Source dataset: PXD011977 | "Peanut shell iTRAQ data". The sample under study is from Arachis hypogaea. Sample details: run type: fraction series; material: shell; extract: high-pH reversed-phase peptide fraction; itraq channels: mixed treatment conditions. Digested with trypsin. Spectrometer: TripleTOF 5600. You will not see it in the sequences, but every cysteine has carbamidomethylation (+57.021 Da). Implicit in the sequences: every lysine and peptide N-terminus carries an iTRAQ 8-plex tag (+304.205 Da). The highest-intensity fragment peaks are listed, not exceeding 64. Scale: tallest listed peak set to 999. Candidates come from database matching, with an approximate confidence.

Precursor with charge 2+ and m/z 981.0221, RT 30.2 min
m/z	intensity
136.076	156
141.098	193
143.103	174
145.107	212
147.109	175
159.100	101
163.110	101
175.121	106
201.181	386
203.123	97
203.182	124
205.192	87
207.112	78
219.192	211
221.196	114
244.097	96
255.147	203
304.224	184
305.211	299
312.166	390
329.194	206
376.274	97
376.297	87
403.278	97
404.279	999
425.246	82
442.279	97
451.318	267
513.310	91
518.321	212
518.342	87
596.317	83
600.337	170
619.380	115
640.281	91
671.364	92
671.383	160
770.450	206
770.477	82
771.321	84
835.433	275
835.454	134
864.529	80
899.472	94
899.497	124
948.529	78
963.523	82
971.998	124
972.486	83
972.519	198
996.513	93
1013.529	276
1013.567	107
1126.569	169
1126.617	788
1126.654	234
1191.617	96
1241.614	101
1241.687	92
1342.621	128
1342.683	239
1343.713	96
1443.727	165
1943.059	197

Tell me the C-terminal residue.
Arginine, i.e. R.

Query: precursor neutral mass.
Evaluating 2 × (m/z − 1.00728) gives 1960.030 Da.

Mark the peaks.
- y1, 175.121
- y2-NH3, 255.147
- intact tag, 305.211
- y3-NH3, 312.166
- y3, 329.194
- b1, 404.279
- y4-NH3, 425.246
- y4, 442.279
- y5, 513.310
- b2, 518.321
- y6, 600.337
- b3, 619.380
- y7, 671.383
- y8, 770.450
- b5, 835.454
- y9, 899.497
- b6, 948.529
- precursor-NH3^2+, 972.519
- y10-NH3, 996.513
- y10, 1013.529
- y11, 1126.617
- b8, 1191.617
- y13, 1342.683
- b10-H2O, 1343.713
- y14, 1443.727

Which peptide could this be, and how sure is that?
VNTTDLNEVASAIGPR (firm, 99%)

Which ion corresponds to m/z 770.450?
Identity of m/z 770.450: y8 - the last 8 residues (VASAIGPR), charge 1+.